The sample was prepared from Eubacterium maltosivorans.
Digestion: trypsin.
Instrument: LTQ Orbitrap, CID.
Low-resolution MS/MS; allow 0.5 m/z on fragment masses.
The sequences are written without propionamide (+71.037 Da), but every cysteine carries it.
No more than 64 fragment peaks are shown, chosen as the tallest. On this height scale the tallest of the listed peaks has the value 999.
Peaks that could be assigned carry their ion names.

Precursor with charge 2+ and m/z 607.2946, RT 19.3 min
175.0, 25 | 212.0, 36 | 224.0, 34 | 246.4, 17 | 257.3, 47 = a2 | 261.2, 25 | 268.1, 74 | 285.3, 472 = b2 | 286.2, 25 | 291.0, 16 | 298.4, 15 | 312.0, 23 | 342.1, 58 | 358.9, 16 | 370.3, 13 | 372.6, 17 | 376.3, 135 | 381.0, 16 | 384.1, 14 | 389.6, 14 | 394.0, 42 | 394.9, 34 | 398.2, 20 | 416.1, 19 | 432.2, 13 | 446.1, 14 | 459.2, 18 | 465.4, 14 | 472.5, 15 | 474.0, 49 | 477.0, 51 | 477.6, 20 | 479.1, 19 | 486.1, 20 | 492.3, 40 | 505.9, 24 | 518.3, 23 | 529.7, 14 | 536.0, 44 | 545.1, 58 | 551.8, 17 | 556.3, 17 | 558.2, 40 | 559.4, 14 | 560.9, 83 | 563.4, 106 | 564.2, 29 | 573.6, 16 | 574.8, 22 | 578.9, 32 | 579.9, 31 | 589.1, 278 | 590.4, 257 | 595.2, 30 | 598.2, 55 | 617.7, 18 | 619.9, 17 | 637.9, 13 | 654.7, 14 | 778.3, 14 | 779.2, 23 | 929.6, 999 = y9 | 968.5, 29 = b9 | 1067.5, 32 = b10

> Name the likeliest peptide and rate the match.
{"FHPGVDEGEVK": "95%"}

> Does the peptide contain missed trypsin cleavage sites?
Missed sites: 0.

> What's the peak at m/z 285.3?
It is b2 at m/z 285.3: the first 2 residues (FH), charge 1+.